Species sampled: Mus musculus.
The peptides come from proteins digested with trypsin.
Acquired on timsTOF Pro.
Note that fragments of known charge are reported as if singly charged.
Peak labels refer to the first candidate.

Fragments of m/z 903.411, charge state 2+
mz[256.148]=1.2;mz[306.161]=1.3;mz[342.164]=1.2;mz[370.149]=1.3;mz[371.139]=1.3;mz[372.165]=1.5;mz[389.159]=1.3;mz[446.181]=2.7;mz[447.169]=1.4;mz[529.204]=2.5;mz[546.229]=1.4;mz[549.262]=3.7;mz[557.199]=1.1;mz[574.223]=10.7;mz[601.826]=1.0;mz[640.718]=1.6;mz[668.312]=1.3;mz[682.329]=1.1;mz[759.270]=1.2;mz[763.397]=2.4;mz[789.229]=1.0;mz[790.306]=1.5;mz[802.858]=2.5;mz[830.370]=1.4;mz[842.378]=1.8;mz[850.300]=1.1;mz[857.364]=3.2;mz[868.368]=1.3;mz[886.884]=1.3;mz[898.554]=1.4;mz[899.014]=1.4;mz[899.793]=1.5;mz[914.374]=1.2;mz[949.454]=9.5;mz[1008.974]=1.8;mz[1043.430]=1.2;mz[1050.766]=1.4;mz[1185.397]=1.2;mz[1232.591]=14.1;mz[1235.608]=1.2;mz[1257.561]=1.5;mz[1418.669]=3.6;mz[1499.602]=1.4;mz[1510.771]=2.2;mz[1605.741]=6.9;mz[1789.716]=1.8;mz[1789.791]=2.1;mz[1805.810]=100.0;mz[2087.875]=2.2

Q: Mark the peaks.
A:
306.161 → y2
549.262 → y4
763.397 → y5
949.454 → y7
1232.591 → y9
1418.669 → y11
574.223 → b5
857.364 → b7
914.374 → b8
1043.430 → b9
1257.561 → b10
370.149 → b3-H2O
371.139 → b3-NH3
557.199 → b5-NH3
546.229 → a5
1805.810 → precursor

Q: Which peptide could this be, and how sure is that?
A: NSWGEPWGEK[hydroxyisobutyryl]GWMR
Assignment confidence: 90%

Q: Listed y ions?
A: y2, y4, y5, y7, y9 and y11.

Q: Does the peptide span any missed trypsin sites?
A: The peptide contains none.

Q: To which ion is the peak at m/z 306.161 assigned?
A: m/z 306.161 corresponds to y2, i.e. the last 2 residues (MR), charge 1+.

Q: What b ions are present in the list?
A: b5, b7, b8, b9 and b10.